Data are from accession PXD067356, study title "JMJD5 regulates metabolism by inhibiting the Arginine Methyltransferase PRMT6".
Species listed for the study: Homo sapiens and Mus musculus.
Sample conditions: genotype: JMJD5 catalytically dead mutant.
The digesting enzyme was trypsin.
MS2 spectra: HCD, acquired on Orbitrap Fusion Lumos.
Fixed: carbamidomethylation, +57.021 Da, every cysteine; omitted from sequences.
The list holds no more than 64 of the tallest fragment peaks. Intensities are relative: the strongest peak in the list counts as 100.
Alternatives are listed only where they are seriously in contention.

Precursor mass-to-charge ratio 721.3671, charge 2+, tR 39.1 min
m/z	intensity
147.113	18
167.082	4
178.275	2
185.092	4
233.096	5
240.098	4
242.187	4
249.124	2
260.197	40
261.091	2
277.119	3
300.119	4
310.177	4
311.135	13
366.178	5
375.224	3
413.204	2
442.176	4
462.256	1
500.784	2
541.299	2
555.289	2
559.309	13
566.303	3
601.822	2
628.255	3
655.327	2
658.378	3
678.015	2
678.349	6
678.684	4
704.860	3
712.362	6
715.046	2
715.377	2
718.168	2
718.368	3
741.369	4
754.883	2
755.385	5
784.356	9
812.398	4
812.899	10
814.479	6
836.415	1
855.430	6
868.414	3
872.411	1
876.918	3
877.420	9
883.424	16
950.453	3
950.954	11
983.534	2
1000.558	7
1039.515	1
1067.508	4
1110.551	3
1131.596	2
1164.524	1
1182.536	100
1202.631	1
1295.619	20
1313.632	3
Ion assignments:
147.113 y_1
167.082 int. PS-H2O
185.092 int. PS
240.098 b_2
242.187 y_2-H2O
260.197 y_2
300.119 int. PSD
311.135 b_3
375.224 y_3
413.204 int. PSDL
442.176 b_4
462.256 y_4
500.784 y_8^2
541.299 y_5-H2O
559.309 y_5
566.303 y_9^2
601.822 y_10^2
628.255 b_5
658.378 y_6
712.362 p-H2O^2
784.356 b_6
814.479 y_7
855.430 a_7
883.424 b_7
983.534 y_8-NH3
1000.558 y_8
1039.515 a_9
1067.508 b_9
1131.596 y_9
1164.524 b_10-H2O
1182.536 b_10
1202.631 y_10
1295.619 b_11
Proposed sequence: [-17.0265]-QQAMWRVPSDLK
Estimated probability: 99%
Molecular formula: C64H100N18O18S
Mass error: +0.9 ppm
Bonds covered: 10 of 11
Residues whose order the peaks leave open: Q1-Q2